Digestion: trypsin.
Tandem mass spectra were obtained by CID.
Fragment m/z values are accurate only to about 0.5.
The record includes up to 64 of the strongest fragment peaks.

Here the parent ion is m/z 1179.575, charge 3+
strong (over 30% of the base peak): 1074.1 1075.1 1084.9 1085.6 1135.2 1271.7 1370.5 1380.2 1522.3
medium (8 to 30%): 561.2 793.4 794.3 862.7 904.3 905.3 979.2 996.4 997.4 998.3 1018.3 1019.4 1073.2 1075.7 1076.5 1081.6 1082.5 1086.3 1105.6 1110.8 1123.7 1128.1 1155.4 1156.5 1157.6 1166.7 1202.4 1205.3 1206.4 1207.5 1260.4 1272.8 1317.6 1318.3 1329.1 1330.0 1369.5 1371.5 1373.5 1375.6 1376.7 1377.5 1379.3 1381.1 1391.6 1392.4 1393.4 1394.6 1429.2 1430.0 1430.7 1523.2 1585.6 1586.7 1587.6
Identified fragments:
ion	m/z
y_8	904.3
y_19++	996.4
b_11	1018.3
b_22++	1081.6
y_22++	1155.4
b_24-H2O++	1157.6
b_24++	1166.7
b_25++ or y_23-H2O++	1202.4
y_11	1205.3
y_24++	1260.4
b_14-H2O	1373.5
y_13	1375.6
y_13 13C	1376.7
y_26++	1379.3
b_14	1391.6
b_14 13C	1392.4
y_15	1585.6
y_15 13C	1586.7
Possible sequences:
1. VAGGPLGEVTDPLYPGGSFDPLGLADDPEAFAELK, carrying a sodium ion in place of a proton (+21.982 Da) at an undetermined site - 40%
Precursor neutral mass: 3535.703 Da